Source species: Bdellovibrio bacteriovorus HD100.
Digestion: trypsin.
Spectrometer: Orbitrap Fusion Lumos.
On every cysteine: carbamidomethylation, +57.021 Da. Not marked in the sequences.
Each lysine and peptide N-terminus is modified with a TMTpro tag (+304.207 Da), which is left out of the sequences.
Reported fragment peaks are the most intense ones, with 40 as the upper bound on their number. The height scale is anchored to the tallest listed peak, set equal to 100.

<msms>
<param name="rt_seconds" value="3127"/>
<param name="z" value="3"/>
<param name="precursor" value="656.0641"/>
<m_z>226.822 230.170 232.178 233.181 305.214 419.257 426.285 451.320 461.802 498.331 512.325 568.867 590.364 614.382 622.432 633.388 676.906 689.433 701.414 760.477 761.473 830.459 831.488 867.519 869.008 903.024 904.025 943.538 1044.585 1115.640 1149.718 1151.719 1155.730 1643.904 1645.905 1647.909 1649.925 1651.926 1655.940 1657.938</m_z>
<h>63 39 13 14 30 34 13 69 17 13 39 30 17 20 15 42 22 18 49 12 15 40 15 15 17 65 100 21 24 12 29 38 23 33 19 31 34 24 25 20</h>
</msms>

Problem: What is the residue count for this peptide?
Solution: Residue count: 9.

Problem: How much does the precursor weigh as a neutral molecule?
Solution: 1965.170 Da. Working: subtract the proton mass 1.00728 from the m/z, then multiply by 3.

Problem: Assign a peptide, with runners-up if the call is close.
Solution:
  NKATIESYK, 0.99

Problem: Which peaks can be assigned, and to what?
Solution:
intact tag 305.21
b1 419.26
b2++ 426.29
y1 451.32
b3++ 461.80
b4++ 512.33
b5++ 568.87
y2 614.38
b6++ 633.39
b7++ 676.91
y3 701.41
y4 830.46
y5 943.54
y6 1044.59